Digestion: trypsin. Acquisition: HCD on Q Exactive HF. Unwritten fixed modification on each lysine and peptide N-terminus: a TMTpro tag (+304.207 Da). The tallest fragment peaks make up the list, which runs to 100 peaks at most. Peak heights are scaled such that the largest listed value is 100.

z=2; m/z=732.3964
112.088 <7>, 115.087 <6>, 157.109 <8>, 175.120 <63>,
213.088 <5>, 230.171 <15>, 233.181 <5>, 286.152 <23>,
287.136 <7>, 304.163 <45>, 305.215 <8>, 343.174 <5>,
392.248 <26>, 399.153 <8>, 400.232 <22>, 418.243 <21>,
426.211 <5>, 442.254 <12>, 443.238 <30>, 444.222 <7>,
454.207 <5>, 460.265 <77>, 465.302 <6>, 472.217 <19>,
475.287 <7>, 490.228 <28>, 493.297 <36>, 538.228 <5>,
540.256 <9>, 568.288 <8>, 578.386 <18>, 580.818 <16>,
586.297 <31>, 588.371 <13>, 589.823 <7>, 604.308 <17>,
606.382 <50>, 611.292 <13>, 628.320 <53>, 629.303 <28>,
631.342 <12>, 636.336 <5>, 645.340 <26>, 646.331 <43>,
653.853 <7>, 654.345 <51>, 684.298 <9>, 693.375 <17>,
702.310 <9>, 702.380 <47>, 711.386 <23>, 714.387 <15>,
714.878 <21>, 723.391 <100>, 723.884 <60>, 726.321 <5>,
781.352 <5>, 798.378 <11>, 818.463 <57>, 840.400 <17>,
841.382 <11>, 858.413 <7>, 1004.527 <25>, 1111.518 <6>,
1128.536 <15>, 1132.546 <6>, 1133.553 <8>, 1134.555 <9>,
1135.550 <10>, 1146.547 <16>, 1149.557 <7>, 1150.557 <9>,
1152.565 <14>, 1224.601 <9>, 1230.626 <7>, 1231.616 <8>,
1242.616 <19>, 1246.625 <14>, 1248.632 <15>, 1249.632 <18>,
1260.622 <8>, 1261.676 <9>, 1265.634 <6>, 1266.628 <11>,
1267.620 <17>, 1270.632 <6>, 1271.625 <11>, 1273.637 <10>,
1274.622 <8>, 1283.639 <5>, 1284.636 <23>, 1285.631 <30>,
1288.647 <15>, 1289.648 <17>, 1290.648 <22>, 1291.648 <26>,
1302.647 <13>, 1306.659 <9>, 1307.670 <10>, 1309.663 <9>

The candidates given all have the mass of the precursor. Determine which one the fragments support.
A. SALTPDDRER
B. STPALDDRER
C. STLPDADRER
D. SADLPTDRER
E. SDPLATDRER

Choice C (STLPDADRER). Matching the b and y ions to the spectrum gives 8 for A, 9 for B, 12 for C, 8 for D and 8 for E.

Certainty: firm
Fragment assignments: 175.12: y1 +R, 304.16: y2 +E, 460.27: y3 +R, 646.33: y5 +AD, 858.41: y7 +PD, 392.25: b1 +S, 493.30: b2 +T, 606.38: b3 +L, 818.46: b5 +PD, 1004.53: b7 +AD, 580.82: b8++ +R, 645.34: b9++ +E, 157.11: y1-H2O, 286.15: y2-H2O, 287.14: y2-NH3, 442.25: y3-H2O, 443.24: y3-NH3, 628.32: y5-H2O, 629.30: y5-NH3, 840.40: y7-H2O, 841.38: y7-NH3, 475.29: b2-H2O, 588.37: b3-H2O, 636.34: b9-H2O++, 465.30: a2, 578.39: a3, 723.39: parent-H2O++, 723.88: parent-NH3++, 213.09: int(PD), 343.17: int(ADR), 399.15: int(PDAD), 472.22: int(ADRE), 684.30: int(PDADRE), 112.09: immonium R-NH3, 305.22: whole tag